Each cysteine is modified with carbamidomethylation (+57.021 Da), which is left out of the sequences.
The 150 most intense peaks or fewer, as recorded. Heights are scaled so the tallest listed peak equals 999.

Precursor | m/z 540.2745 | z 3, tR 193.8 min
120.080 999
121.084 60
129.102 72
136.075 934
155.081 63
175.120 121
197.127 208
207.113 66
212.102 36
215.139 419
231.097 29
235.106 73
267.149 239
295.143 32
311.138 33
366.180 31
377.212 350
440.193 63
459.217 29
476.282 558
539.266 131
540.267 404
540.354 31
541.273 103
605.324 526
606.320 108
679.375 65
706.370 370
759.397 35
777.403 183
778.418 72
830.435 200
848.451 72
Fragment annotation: 175.120 is y1+ +R, 377.212 is y3+ +TT, 476.282 is y4+ +V, 605.324 is y5+ +E, 706.370 is y6+ +T, 777.403 is y7+ +A, 848.451 is y8+ +A, 759.397 is y7-H2O+, 830.435 is y8-H2O+, 459.217 is b4-H2O+, 215.139 is a2+, 207.113 is internal AY-CO, 231.097 is internal TE, 235.106 is internal AY, 267.149 is internal FF-CO, 295.143 is internal FF, 311.138 is internal YF, 366.180 is internal FFA, 120.080 is Imm-F, 136.075 is Imm-Y, 121.084 is Imm-F 13C
Peptide matches:
1) EIAYFFAATEVTTR (confident, 99%)
PTMs: none; Elemental formula: C75H111N17O23; Monoisotopic mass: 1617.8039 Da; Explained intensity: 80%; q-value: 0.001; Source protein: Nucleoside diphosphate kinase (ndk, Q88PK1); Location: 128-141; Organism: Pseudomonas putida; Residues the ladder does not order: E1-F6

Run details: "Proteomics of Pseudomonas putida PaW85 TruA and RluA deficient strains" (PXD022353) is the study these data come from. Sample species: Pseudomonas putida KT2440. Proteolysis was carried out with trypsin. The measurements were made on LTQ Orbitrap XL.